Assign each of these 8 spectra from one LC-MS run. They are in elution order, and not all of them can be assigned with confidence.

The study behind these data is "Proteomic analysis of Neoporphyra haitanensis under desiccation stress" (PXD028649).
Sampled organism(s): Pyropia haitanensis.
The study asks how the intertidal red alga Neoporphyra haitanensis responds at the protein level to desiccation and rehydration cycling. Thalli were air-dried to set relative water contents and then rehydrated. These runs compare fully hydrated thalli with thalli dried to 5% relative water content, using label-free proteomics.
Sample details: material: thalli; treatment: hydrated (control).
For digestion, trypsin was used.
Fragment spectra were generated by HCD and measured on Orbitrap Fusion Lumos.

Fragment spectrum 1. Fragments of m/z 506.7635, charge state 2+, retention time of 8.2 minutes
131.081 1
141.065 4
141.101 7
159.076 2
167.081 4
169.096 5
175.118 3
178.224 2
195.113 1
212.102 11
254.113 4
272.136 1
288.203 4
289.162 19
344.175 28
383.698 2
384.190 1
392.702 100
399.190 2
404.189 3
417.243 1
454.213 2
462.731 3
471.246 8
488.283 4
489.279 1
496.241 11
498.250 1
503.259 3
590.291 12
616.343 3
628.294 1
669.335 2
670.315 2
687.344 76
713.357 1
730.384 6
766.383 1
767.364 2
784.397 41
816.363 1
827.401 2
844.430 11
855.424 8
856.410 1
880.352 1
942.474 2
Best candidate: APNNQAEIR
How sure: highly likely, 90%
Other contenders: none in contention
Marked peaks: 141.101 -> a2; 169.096 -> b2; 175.118 -> y1; 288.203 -> y2; 417.243 -> y3; 462.731 -> y8-NH3++; 471.246 -> y8++; 488.283 -> y4; 498.250 -> prec-NH3++; 616.343 -> y5; 713.357 -> y6-NH3; 730.384 -> y6; 827.401 -> y7-NH3; 844.430 -> y7

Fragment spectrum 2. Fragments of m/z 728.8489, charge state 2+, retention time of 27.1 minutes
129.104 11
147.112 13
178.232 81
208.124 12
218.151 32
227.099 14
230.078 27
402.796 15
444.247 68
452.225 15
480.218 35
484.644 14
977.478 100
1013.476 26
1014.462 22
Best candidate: DNIHPSWYPEAK
How sure: highly likely, 90%
Other contenders: none in contention
Marked peaks: 129.104 -> y1-H2O; 147.112 -> y1; 218.151 -> y2; 230.078 -> b2; 444.247 -> y4; 452.225 -> a4; 480.218 -> b4; 977.478 -> y8

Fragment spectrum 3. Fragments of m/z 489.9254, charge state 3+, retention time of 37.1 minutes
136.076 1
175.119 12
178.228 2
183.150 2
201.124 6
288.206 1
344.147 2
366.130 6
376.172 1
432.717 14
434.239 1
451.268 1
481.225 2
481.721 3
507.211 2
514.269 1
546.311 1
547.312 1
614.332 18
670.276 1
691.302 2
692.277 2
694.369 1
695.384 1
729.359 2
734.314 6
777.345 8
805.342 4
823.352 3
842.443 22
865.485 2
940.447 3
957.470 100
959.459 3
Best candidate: ETPIPEQFLTHR
How sure: about even, 60%
Other contenders: none in contention
Marked peaks: 175.119 -> y1; 514.269 -> y8++

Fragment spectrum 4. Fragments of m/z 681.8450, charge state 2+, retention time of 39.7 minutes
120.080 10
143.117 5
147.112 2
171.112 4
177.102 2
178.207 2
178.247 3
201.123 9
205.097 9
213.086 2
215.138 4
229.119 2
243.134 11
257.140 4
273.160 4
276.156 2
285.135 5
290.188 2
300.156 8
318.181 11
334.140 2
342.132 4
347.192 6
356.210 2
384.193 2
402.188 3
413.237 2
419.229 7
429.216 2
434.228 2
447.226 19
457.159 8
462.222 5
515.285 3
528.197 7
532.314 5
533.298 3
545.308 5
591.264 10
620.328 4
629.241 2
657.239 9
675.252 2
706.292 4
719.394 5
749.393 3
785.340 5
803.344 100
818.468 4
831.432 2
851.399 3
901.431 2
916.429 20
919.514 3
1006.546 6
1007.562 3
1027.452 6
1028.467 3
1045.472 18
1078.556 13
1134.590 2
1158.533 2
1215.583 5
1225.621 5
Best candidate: HFSLEGQLEFR
How sure: highly likely, 90%
Other contenders: none in contention
Marked peaks: 120.080 -> F immonium; 257.140 -> a2; 285.135 -> b2; 749.393 -> y6; 1078.556 -> y9; 1225.621 -> y10
Probable second peptide in the scan: FGIEIPDEDAEK, charge 2, m/z 681.83; its peaks: 147.112 -> y1; 205.097 -> b2; 276.156 -> y2; 318.181 -> b3; 347.192 -> y3; 447.226 -> b4; 462.222 -> y4; 591.264 -> y5; 706.292 -> y6; 803.344 -> y7; 901.431 -> b8; 916.429 -> y8; 1045.472 -> y9

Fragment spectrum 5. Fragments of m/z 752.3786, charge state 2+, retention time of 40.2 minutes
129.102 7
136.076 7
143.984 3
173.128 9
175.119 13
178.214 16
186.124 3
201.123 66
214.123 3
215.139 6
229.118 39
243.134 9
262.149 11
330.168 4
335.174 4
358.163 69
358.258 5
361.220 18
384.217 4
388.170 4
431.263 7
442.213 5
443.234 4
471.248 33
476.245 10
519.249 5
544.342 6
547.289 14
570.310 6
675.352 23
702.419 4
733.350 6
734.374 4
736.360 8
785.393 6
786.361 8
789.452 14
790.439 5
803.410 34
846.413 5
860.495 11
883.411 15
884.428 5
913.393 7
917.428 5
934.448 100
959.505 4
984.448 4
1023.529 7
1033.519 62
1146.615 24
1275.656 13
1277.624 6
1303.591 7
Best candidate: DIELVMQQADVSR
How sure: almost certain, 99%
Other contenders: none in contention
Marked peaks: 175.119 -> y1; 201.123 -> a2; 215.139 -> internal IE-CO; 229.118 -> b2; 243.134 -> internal IE; 262.149 -> y2; 330.168 -> a3; 358.163 -> b3; 361.220 -> y3; 388.170 -> internal MQQ; 471.248 -> b4; 476.245 -> y4; 547.289 -> y5; 570.310 -> b5; 675.352 -> y6; 785.393 -> y7-H2O; 786.361 -> y7-NH3; 803.410 -> y7; 917.428 -> y8-NH3; 934.448 -> y8; 1033.519 -> y9; 1146.615 -> y10; 1275.656 -> y11

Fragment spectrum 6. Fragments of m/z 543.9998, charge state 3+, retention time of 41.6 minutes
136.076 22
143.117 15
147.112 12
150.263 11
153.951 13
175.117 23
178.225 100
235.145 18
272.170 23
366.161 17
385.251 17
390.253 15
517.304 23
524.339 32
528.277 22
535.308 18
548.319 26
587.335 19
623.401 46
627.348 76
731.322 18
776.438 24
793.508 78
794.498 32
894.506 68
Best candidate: IREEVPIGIVVHLR
How sure: almost certain, 99%
Other contenders: none in contention
Marked peaks: 175.117 -> y1; 528.277 -> b4; 623.401 -> y5; 627.348 -> b5; 793.508 -> y7; 894.506 -> b8

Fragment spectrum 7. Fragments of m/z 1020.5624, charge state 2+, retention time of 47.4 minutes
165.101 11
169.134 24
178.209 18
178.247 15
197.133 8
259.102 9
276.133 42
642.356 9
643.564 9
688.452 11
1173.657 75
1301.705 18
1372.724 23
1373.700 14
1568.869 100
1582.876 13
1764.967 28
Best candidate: FQPVPVAQPTATDTVSILR
How sure: highly likely, 90%
Other contenders: none in contention
Marked peaks: 276.133 -> b2; 642.356 -> y12-H2O++; 1173.657 -> y11; 1301.705 -> y12; 1372.724 -> y13; 1568.869 -> y15; 1764.967 -> y17

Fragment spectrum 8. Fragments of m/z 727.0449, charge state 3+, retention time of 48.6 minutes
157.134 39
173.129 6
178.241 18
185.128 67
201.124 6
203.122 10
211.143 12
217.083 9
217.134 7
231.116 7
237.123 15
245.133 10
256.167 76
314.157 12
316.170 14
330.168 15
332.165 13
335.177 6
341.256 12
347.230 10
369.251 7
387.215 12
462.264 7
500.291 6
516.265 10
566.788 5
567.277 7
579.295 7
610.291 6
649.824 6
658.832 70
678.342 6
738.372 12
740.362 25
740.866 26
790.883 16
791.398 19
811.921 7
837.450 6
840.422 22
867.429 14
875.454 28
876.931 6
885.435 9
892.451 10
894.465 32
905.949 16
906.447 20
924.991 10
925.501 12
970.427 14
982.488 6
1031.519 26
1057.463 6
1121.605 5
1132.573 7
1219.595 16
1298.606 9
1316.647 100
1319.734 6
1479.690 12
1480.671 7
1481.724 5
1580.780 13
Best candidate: LAALMVTYPSTHGVFEDSIK
How sure: almost certain, 99%
Other contenders: none in contention
Marked peaks: 157.134 -> a2; 173.129 -> internal VT-CO; 185.128 -> b2; 201.124 -> internal VT; 203.122 -> internal MV-CO; 231.116 -> internal MV; 245.133 -> internal LM; 256.167 -> b3; 314.157 -> internal MVT-H2O; 316.170 -> internal ALM; 332.165 -> internal MVT; 341.256 -> a4; 347.230 -> y3; 369.251 -> b4; 462.264 -> y4; 500.291 -> b5; 516.265 -> y9++; 566.788 -> y10++; 579.295 -> internal PSTHGV; 610.291 -> y11++; 649.824 -> y12-H2O++; 658.832 -> y12++; 738.372 -> y6; 740.362 -> y13++; 740.866 -> y13++ 13C; 790.883 -> y14++; 837.450 -> y7; 840.422 -> y15++; 894.465 -> y8; 905.949 -> y16++; 906.447 -> y16++ 13C; 1031.519 -> y9; 1132.573 -> y10; 1219.595 -> y11; 1316.647 -> y12; 1479.690 -> y13; 1580.780 -> y14